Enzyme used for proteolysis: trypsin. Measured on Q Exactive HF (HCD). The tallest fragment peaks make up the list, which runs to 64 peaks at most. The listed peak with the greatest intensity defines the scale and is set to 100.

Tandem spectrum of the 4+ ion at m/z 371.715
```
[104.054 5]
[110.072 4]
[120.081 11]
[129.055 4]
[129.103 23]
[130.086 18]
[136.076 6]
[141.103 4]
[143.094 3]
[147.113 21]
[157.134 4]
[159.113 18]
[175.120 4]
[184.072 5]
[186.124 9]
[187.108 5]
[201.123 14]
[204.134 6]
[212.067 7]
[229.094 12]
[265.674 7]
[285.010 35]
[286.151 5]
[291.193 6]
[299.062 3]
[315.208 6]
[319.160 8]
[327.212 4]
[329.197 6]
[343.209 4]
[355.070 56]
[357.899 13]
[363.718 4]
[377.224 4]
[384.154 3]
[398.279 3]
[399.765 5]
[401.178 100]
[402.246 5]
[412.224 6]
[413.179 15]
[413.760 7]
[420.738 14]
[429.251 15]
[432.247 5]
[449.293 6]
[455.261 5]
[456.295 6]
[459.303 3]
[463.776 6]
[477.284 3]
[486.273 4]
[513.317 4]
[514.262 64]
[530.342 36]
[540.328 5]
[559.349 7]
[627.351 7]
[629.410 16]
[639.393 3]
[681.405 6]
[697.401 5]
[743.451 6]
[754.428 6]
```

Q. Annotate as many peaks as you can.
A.
147.11,y1
204.13,y2
459.30,y4
530.34,y5
265.67,y5++
629.41,y6
315.21,y6++
743.45,y7
429.25,y8++
286.15,b2
401.18,b3
514.26,b4
627.35,b5
129.10,y1-H2O
130.09,y1-NH3
186.12,y2-H2O
187.11,y2-NH3
513.32,y5-NH3
363.72,y7-NH3++
420.74,y8-NH3++
477.28,y9-NH3++
384.15,b3-NH3
229.09,internal-NN
327.21,internal-VAR
455.26,internal-LLNN

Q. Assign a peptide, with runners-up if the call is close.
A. {"REDLLNNVARVGK": "99%"}

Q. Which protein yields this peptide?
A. 4-aminobutyrate aminotransferase, mitochondrial (Abat, P61922), residues 401 to 413.